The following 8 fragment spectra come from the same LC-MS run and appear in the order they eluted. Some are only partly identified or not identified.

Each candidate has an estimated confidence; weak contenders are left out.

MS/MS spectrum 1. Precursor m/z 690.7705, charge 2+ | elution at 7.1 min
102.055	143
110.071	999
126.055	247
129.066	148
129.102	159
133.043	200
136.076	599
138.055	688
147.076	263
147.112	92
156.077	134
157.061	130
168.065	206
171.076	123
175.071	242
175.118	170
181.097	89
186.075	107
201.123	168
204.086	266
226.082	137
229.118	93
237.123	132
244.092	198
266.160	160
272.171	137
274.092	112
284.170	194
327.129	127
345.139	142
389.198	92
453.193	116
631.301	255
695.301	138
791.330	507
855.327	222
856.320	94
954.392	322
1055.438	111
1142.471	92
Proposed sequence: SSSTYC[Carbamidomethyl]NQM[Oxidation]MR
Confidence: 50%
Other contenders: SSSTYC[Carbamidomethyl]NQMM[Oxidation]R - 50%
Positional isomers that this scan does not fully resolve.
From protein: Ribonuclease pancreatic (RNASE1, P07998)
Ion assignments, taking the likeliest candidate: 133.043 imm. C(cam); 136.076 imm. Y; 147.076 a2; 157.061 b2-H2O; 175.071 b2; 175.118 y1; 244.092 b3-H2O; 345.139 b4-H2O; 389.198 y3-CH4SO; 453.193 y3; 631.301 y5-CH4SO; 695.301 y5; 791.330 y6-CH4SO; 855.327 y6; 954.392 y7-CH4SO; 1055.438 y8-CH4SO; 1142.471 y9-CH4SO

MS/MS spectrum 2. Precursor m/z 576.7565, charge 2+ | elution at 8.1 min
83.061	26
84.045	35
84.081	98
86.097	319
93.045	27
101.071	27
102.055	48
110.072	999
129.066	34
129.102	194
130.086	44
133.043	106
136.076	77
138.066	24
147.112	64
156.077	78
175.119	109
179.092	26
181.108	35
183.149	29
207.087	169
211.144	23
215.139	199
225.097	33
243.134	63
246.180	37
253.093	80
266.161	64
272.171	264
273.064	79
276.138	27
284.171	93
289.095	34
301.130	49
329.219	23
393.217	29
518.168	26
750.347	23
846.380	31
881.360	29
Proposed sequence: LEC[Carbamidomethyl]GANDM[Oxidation]KV
Confidence: 70%
Ion assignments: 84.045 imm. E-H2O; 84.081 imm. K-NH3; 86.097 imm. L/I; 102.055 imm. E; 133.043 imm. C(cam); 215.139 a2; 243.134 b2; 246.180 y2; 329.219 y3-CH4SO; 393.217 y3; 750.347 y7; 846.380 y8-CH4SO

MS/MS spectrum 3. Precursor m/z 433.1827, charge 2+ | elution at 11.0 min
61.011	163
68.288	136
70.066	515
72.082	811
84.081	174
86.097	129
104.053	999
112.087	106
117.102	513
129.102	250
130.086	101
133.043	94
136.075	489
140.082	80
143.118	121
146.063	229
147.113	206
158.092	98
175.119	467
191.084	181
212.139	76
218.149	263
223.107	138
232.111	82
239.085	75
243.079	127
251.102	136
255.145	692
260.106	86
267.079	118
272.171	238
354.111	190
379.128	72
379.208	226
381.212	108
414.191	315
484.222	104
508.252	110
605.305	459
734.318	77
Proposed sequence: MSYCYAK
Confidence: 90%
From protein: Fibrillin-1 (FBN1, P35555)
Ion assignments: 84.081 imm. K-NH3; 104.053 imm. M; 129.102 y1-H2O; 130.086 y1-NH3; 136.075 imm. Y; 147.113 y1; 191.084 a2; 218.149 y2; 354.111 internal SYC; 381.212 y3; 484.222 y4; 734.318 y6

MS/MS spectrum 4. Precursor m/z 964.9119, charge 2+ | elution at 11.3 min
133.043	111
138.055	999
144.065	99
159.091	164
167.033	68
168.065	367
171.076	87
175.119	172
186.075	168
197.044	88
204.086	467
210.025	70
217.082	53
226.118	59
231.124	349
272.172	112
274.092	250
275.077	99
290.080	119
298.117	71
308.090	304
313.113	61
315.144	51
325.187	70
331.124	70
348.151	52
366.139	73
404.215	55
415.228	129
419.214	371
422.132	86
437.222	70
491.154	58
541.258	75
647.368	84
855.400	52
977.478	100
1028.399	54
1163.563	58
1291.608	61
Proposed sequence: GNKHPINSEWQTDNC[Carbamidomethyl]E
Confidence: 90%
From protein: Beta-microseminoprotein (MSMB, P08118)
Ion assignments: 133.043 imm. C(cam); 159.091 imm. W; 272.172 a3; 290.080 y2-H2O; 308.090 y2; 313.113 internal NSE-H2O; 325.187 internal PIN; 331.124 internal NSE; 419.214 b4-H2O; 422.132 y3; 437.222 b4; 491.154 internal TDNC[Carbamidomethyl]; 541.258 internal PINSE; 647.368 b6; 977.478 b9; 1163.563 b10; 1291.608 b11

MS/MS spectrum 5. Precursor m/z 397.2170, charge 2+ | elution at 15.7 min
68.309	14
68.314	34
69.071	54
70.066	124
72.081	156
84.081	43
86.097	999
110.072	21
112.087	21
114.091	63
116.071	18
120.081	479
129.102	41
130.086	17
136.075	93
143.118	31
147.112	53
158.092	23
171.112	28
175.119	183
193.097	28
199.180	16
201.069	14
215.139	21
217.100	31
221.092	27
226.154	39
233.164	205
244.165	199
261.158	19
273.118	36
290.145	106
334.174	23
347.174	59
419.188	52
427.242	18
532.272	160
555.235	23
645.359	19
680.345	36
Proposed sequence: IGYLCPK
Confidence: 90%
From protein: Serine protease inhibitor Kazal-type 5 (SPINK5, Q9NQ38)
Ion assignments: 70.066 imm. P; 84.081 imm. K-NH3; 86.097 imm. L/I; 129.102 y1-H2O; 130.086 y1-NH3; 136.075 imm. Y; 143.118 a2; 147.112 y1; 171.112 b2; 193.097 internal GY-CO; 201.069 internal CP; 217.100 internal LC; 221.092 internal GY; 226.154 y2-H2O; 244.165 y2; 334.174 b3; 347.174 y3; 680.345 y6

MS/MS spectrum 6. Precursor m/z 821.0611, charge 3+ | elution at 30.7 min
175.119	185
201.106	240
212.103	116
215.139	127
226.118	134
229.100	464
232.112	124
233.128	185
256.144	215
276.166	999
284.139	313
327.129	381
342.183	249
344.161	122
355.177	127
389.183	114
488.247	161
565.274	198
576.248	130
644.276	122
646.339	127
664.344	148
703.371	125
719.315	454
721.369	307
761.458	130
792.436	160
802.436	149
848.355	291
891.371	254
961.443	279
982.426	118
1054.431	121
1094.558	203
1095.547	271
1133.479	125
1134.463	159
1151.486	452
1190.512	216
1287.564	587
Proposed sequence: EGAHGLVGVPWAPGGDLEGCAPDTR
Confidence: 99%
From protein: E3 ubiquitin-protein ligase RNF149 (RNF149, Q8NC42)
Ion assignments: 175.119 y1; 212.103 internal PGG; 226.118 internal APG; 256.144 internal PW-CO; 276.166 y2; 284.139 internal PW; 327.129 internal PGGD; 355.177 internal PWA; 488.247 y4; 565.274 b6; 664.344 b7; 719.315 y7; 721.369 b8; 848.355 y8; 961.443 y9; 1190.512 y12; 1287.564 y13

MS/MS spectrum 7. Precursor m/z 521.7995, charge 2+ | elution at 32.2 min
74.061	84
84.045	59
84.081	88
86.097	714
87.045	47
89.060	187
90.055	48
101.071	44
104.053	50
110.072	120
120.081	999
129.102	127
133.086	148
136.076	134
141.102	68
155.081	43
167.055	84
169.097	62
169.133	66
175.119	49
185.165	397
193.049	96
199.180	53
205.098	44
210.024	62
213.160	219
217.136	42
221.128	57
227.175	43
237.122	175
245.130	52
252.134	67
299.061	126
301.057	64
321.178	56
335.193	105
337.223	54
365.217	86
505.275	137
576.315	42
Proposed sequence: VIAPPGLGTFA
Confidence: 25%
Ion assignments: 74.061 imm. T; 86.097 imm. L/I; 90.055 y1; 120.081 imm. F; 141.102 internal AP-CO; 155.081 internal PG; 169.097 internal AP; 185.165 a2; 213.160 b2; 237.122 y2; 252.134 internal PPG; 365.217 internal PPGL

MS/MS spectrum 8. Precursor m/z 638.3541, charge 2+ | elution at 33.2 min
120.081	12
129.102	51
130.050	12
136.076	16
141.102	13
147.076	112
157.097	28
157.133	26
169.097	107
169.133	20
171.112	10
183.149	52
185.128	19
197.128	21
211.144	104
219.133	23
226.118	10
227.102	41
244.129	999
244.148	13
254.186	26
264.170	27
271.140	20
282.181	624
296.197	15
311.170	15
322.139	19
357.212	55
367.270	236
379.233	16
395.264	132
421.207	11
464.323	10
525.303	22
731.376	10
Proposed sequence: none found

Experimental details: In terms of species, the sample is from Homo sapiens. The proteins had been digested by trypsin. Instrument: Q Exactive (fragmentation by HCD).